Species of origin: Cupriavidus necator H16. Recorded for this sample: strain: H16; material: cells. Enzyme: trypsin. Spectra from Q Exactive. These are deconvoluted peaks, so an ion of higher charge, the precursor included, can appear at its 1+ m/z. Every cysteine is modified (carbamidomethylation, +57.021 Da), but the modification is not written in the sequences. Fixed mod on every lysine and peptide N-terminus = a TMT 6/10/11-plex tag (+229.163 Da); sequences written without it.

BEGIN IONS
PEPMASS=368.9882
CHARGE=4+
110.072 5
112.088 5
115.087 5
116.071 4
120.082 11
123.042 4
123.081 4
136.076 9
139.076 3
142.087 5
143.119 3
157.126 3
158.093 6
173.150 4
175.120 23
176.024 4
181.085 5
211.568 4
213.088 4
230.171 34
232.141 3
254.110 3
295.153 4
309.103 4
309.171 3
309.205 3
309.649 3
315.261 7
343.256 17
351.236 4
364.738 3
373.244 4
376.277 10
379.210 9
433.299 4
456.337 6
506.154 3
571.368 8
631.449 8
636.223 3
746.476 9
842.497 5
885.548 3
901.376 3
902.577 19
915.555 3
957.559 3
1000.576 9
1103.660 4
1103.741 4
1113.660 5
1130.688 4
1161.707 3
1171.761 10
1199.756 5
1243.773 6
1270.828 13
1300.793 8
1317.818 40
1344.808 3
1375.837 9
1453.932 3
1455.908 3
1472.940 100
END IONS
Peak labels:
* 175.120 = y1 +R
* 631.449 = y3 +KV
* 746.476 = y4 +D
* 902.577 = y5 +R
* 1130.688 = y7 +LD
* 343.256 = b1 +L
* 456.337 = b2 +L
* 571.368 = b3 +D
* 842.497 = b5 +RD
* 1199.756 = b6 +K
* 158.093 = y1-NH3
* 885.548 = y5-NH3
* 1000.576 = y6-NH3
* 1113.660 = y7-NH3
* 315.261 = a1
* 1171.761 = a6
* 1472.940 = parent
* 112.088 = R-NH3 immonium
* 230.171 = cleaved tag
Possible identities:
- LLDRDKVR - 99%
Error: -0.2 ppm | Backbone bonds with an ion: 7 of 7 | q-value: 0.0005 | Residues the ladder does not order: none